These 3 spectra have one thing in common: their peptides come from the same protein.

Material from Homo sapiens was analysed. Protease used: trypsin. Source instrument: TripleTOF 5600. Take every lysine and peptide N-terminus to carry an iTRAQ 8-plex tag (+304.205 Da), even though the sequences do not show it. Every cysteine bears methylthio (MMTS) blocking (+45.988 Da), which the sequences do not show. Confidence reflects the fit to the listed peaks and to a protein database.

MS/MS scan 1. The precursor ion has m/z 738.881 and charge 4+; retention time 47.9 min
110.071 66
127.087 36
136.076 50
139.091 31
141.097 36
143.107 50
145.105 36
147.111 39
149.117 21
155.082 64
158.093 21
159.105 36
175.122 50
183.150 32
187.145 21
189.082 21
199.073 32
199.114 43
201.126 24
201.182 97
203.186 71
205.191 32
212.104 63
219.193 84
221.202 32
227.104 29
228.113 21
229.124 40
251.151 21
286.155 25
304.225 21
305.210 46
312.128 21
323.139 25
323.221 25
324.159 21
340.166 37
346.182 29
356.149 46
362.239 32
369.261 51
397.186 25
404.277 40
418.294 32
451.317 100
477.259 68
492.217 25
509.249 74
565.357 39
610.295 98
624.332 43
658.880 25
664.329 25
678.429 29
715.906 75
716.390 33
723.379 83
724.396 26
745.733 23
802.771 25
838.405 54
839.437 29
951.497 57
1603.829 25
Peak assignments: 610.30 (y5), 723.38 (y6), 715.91 (b7++), 509.25 (y4), 951.50 (y8), 838.41 (y7), 369.26 (b1++), 136.08 (Imm-Y), 175.12 (y1), 346.18 (y3), 492.22 (y4-NH3), 658.88 (b6++), 158.09 (y1-NH3)
Putative IDs:
1. KPGMFFNPEESELDLTYGNR: 0.99

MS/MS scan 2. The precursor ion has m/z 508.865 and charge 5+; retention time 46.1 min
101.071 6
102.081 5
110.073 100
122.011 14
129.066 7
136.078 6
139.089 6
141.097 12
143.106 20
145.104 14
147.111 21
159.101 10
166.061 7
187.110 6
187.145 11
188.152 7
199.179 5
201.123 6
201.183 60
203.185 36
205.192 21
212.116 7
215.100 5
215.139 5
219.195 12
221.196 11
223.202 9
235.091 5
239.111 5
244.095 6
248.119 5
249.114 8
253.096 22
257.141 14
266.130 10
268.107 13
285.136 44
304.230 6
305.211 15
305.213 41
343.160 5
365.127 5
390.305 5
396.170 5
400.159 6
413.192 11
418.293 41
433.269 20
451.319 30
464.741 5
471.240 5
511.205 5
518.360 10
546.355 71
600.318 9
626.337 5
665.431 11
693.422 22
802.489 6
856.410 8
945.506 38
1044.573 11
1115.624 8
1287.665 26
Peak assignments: 110.07 (Imm-H), 546.36 (b2), 305.21 (cleaved tag), 418.29 (b1), 945.51 (b5), 451.32 (y1), 1287.67 (b9), 693.42 (b3), 665.43 (a3), 1044.57 (b6), 413.19 (QFH internal), 518.36 (a2), 600.32 (y2), 1115.62 (b7), 400.16 (FHD internal), 244.10 (AGD internal), 101.07 (Imm-Q), 390.31 (a1), 343.16 (DVAG internal), 464.74 (b5-NH3++)
Putative IDs:
1. LQFHDVAGDIFHQQCK: 0.99

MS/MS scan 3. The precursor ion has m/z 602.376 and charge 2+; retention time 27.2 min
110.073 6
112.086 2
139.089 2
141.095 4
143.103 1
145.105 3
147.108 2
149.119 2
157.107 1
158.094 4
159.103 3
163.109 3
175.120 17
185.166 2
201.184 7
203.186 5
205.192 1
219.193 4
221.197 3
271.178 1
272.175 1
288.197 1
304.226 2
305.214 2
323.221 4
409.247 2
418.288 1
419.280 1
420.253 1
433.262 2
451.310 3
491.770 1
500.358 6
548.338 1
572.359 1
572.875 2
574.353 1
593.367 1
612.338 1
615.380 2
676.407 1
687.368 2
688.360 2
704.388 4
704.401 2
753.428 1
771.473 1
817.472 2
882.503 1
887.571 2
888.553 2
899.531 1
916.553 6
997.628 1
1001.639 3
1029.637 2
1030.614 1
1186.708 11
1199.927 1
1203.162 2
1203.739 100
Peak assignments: 175.12 (y1), 916.55 (b5), 500.36 (y4), 158.09 (y1-NH3), 1001.64 (a6), 305.21 (cleaved tag), 704.40 (b3), 112.09 (Imm-R-NH3), 687.37 (b3-NH3), 409.25 (b4++), 1029.64 (b6), 157.11 (y1-H2O), 899.53 (b5-NH3), 593.37 (precursor-H2O++), 676.41 (a3), 271.18 (y2-NH3)
Putative IDs:
1. RNELVIR: 0.85

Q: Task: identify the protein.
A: Glucose-6-phosphate 1-dehydrogenase (G6PD, P11413).

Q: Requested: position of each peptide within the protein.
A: LQFHDVAGDIFHQQCK (371-386), RNELVIR (387-393), KPGMFFNPEESELDLTYGNR (408-427).

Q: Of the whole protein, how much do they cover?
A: Residues covered: 43; residues in the protein: 515; coverage: 8%.